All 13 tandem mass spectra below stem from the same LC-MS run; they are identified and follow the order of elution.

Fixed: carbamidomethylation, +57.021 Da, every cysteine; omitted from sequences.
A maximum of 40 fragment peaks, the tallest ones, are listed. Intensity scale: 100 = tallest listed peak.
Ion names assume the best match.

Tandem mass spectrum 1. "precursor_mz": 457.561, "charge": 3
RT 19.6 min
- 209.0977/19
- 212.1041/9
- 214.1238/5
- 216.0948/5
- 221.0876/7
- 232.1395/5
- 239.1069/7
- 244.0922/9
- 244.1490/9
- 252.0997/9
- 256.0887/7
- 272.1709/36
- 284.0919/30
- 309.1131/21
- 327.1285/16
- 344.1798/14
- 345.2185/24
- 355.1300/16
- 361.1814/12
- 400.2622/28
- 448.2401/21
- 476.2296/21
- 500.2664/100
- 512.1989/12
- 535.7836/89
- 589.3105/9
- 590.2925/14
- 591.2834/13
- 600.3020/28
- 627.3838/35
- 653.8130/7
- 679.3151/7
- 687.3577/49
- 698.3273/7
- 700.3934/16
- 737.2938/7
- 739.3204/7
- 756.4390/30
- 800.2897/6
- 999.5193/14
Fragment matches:
int. NE	244.09
y2	272.17
b3-NH3	284.09
b4-NH3	355.13
y3	400.26
y9++	500.27
y10++	535.78
y11++	600.30
y5	627.38
y6	756.44
y9	999.52
Candidate peptides:
#1 GNEAGGEENLKPR	99%

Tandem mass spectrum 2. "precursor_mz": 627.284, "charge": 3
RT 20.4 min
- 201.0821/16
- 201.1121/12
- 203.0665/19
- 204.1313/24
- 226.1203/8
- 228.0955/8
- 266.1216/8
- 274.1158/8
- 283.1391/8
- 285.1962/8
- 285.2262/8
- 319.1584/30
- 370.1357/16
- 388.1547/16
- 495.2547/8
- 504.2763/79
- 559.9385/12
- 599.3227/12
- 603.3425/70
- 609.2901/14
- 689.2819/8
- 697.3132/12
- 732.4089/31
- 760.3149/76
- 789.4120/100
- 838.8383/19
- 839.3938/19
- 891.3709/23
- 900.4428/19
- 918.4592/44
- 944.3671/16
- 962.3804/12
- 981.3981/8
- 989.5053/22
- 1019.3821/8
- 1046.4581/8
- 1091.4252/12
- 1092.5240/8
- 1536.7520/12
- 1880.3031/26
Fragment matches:
b2	203.07
y2	204.13
y3	319.16
b4-H2O	370.14
y10++	495.25
y5	504.28
y6	603.34
b7	760.31
y8	789.41
y16++	839.39
y9-H2O	900.44
y9	918.46
b9-H2O	944.37
b9	962.38
y10	989.51
b10	1091.43
Candidate peptides:
#1 SDANKDEMAEGEVGKDGK	99%

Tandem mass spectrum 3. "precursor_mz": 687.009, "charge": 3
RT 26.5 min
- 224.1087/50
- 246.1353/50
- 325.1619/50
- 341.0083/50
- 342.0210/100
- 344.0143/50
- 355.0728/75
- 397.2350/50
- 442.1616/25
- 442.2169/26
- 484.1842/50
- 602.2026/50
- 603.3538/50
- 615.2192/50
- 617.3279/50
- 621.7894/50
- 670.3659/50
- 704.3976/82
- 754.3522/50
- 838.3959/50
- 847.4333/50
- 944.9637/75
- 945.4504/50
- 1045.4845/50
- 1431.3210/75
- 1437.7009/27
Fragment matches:
y6	603.35
y7	704.40
y17++	944.96
y13	1437.70
Candidate peptides:
#1 VAVNTHCHADHITGTGQLK	90%

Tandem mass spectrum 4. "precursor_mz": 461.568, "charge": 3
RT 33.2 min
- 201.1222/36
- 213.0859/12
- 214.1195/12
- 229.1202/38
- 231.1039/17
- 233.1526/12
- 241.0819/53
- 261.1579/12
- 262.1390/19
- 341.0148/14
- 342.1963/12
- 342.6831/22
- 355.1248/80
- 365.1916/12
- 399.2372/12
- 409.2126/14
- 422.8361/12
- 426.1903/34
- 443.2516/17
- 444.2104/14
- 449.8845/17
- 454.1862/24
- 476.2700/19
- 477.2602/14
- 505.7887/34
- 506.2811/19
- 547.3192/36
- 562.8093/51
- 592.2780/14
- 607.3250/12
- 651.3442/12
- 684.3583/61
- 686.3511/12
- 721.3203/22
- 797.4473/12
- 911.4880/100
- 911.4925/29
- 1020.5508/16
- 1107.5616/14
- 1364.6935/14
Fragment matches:
int. NV	214.12
b2-H2O	241.08
y2	262.14
y6++	342.68
b3-H2O	355.12
int. NIH	365.19
y7++	399.24
b4-H2O	454.19
y4	476.27
y9++	505.79
y5	547.32
y10++	562.81
y6	684.36
y7	797.45
y8	911.49
y10-NH3	1107.56
Candidate peptides:
#1 EENVNIHATLDK	99%

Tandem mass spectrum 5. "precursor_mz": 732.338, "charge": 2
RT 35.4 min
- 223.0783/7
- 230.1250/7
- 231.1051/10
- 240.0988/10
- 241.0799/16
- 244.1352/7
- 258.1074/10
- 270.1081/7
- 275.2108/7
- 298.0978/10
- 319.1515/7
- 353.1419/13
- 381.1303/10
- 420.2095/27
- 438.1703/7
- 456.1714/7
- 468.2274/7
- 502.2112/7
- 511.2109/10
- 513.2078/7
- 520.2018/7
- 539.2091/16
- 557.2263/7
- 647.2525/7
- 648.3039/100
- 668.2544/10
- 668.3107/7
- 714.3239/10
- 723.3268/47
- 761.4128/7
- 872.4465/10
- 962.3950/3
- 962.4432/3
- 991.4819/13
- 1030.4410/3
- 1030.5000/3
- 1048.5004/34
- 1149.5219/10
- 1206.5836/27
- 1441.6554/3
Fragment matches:
b2-H2O	240.10
b2-NH3	241.08
b2	258.11
y4	420.21
b5-NH3	456.17
b6-NH3	557.23
y6	648.30
y13++	668.31
y9	991.48
y10	1048.50
Candidate peptides:
#1 QEGTGTELPMTGDK	90%

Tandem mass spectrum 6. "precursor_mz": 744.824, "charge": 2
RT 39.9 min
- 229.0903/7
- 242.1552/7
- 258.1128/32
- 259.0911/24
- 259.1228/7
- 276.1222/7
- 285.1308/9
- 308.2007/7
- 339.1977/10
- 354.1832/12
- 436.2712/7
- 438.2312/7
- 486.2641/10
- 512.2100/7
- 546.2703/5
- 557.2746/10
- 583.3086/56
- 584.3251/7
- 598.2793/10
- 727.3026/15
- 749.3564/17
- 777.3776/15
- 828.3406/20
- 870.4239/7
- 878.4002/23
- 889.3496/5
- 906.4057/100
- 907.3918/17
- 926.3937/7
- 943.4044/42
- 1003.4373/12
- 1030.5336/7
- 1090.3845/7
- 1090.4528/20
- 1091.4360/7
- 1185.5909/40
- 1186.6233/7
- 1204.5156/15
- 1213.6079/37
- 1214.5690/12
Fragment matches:
y3	438.23
b5	546.27
y5	727.30
y6	828.34
y8	1090.45
y9	1204.52
Candidate peptides:
#1 GINNFDTECYQK	90%

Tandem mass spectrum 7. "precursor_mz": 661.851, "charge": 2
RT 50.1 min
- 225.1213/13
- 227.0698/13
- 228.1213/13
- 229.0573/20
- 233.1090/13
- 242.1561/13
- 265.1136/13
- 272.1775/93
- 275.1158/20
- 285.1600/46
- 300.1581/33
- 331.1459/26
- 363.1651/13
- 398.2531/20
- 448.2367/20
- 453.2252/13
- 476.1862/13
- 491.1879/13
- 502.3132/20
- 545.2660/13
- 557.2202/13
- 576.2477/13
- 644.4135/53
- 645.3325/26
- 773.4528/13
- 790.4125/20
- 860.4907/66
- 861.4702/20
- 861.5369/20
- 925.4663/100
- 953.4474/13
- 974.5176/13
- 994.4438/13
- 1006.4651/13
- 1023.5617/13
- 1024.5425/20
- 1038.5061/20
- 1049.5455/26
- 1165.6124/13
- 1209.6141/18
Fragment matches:
b3	300.16
y6	644.41
y7	773.45
y8	860.49
y9	1023.56
y11	1209.61
Candidate peptides:
#1 IGEYSEAAITIR	90%

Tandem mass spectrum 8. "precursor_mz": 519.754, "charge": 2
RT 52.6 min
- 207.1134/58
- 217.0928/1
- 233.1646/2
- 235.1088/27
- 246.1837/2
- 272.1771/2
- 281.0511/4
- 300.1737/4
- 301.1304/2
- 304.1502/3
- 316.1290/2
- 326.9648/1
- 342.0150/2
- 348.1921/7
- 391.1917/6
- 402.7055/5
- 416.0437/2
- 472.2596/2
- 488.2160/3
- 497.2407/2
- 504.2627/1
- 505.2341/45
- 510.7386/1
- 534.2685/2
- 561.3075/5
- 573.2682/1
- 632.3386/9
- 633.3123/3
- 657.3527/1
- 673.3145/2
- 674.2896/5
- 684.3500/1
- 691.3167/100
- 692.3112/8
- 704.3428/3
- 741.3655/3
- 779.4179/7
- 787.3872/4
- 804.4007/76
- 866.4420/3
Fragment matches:
a2	207.11
b2	235.11
int. LW-CO	272.18
int. LW	300.17
int. WN	301.13
b3	348.19
y3	391.19
y6++	402.71
y4-NH3	488.22
y4	505.23
p-H2O++	510.74
b4	534.27
y5-H2O	673.31
y5-NH3	674.29
y5	691.32
y6-NH3	787.39
y6	804.40
Candidate peptides:
#1 SFLWNSER	99%

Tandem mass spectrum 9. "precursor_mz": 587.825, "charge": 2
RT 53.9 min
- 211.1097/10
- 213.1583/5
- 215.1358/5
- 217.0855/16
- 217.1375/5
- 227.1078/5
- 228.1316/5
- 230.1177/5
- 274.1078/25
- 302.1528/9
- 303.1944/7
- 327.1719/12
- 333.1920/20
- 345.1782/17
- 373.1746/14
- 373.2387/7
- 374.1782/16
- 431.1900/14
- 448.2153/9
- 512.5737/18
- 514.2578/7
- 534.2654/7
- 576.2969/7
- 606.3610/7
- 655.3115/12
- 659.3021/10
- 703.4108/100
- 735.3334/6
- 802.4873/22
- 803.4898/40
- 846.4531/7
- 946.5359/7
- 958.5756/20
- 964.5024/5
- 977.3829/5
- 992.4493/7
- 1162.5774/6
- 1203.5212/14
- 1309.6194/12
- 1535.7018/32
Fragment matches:
b2	217.09
b3	274.11
int. PFG	302.15
a4	345.18
b4	373.17
y6	606.36
y7	703.41
y8	802.49
y10	958.58
Candidate peptides:
#1 TDGVVPFGVGVK	90%

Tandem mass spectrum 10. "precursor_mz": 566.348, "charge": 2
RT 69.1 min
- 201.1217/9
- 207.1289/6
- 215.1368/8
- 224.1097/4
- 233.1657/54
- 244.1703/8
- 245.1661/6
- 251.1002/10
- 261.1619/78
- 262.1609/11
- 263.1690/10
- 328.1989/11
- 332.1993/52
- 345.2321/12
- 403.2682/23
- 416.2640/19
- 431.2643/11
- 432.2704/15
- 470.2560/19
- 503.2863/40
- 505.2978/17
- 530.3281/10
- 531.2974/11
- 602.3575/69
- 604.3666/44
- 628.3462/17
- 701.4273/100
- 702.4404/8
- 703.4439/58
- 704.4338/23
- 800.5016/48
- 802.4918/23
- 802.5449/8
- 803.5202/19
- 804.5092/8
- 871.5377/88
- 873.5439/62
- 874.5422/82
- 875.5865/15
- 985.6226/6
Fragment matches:
a2	233.17
b2	261.16
y3-NH3	328.20
b3	332.20
a4	403.27
y4	416.26
b4	431.26
y5	503.29
b5	530.33
y6	602.36
y7	701.43
y8	800.50
y9	871.54
Candidate peptides:
#1 FLAVVVSALGR	99%

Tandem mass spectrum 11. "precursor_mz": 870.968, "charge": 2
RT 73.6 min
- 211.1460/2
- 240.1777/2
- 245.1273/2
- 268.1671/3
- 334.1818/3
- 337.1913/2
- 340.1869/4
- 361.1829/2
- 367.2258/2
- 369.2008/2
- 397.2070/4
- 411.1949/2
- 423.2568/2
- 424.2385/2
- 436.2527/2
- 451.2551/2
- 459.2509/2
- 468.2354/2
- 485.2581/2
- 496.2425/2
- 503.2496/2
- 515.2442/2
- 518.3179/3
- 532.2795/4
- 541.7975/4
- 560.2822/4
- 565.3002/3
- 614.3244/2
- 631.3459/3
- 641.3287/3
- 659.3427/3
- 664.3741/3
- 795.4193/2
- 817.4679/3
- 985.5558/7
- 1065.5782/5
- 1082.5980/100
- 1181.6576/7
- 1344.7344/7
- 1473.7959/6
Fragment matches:
int. PI	211.15
b3	268.17
int. PPAA	337.19
int. PIE	340.19
b4	397.21
int. PIEY	503.25
y4	518.32
a5	532.28
y10++	541.80
b5	560.28
int. PPAAVE	565.30
a6	631.35
b6-H2O	641.33
b6	659.34
y12-NH3++	664.37
y7	817.47
y9	985.56
y10-NH3	1065.58
y10	1082.60
y11	1181.66
y12	1344.73
y13	1473.80
Candidate peptides:
#1 GPIEYVPPAAVEVMLR	90%

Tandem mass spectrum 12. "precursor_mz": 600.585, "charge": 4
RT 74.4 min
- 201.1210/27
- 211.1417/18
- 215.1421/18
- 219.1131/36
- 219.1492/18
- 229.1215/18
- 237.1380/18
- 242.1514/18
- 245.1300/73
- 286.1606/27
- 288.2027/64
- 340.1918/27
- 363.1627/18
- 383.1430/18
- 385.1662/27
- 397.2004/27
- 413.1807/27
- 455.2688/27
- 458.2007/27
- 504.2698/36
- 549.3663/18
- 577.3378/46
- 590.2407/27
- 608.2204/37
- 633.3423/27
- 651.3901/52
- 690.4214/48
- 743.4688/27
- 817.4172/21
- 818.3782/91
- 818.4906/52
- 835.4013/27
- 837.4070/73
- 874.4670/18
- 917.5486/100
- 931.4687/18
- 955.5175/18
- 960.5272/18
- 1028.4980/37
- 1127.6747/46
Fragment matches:
b6	577.34
y5	608.22
b7	690.42
b8-H2O	743.47
y7	818.38
b9	818.49
b10	917.55
y8	931.47
y9	1028.50
b12	1127.67
Candidate peptides:
#1 AIVHGVIAGVPIPFPIPIEDGCK	90%

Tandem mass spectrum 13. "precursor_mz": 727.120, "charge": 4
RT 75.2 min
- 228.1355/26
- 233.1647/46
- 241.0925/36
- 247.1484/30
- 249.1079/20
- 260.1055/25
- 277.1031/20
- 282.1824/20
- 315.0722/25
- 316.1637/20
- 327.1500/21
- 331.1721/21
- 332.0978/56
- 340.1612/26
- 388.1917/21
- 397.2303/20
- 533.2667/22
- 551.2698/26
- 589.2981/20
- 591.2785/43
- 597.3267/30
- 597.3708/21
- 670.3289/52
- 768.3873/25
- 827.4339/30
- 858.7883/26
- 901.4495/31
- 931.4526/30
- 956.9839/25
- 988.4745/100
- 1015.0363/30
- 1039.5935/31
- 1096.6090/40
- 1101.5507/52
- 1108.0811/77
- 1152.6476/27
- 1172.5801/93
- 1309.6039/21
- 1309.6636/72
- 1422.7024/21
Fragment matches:
int. VQ	228.14
int. CV	260.11
b3-NH3	315.07
y5-NH3++	327.15
b3	332.10
y4	533.27
y9++	551.27
y5	670.33
y22+++	858.79
y15++	901.45
y7	931.45
y16-NH3++	956.98
y8	988.47
y17++	1015.04
y9	1101.55
y19++	1108.08
y10	1172.58
y11	1309.66
y12	1422.70
Candidate peptides:
#1 NGCVFLSVVQHELLHALGFNHEQTR	99%

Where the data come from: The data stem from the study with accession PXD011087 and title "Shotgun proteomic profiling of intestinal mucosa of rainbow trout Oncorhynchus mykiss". The sample was sourced from Oncorhynchus mykiss. Rainbow trout were bath-exposed to Yersinia ruckeri biotype 1 (CSF007-82) or biotype 2 (A7959-11), or mock-exposed to sterile broth, and the posterior intestinal mucosa was sampled to profile proteome changes. Pools of three fish form three biological replicates per group; these runs are the information-dependent acquisition runs at 3 days post exposure. Recorded for this sample: material: posterior intestinal mucosa; treatment: Yersinia ruckeri biotype 1 (CSF007-82) bath exposure; time: 3 days post exposure; extract: FASP tryptic digest. Proteolysis was carried out with trypsin. The peptides were measured on TripleTOF 5600.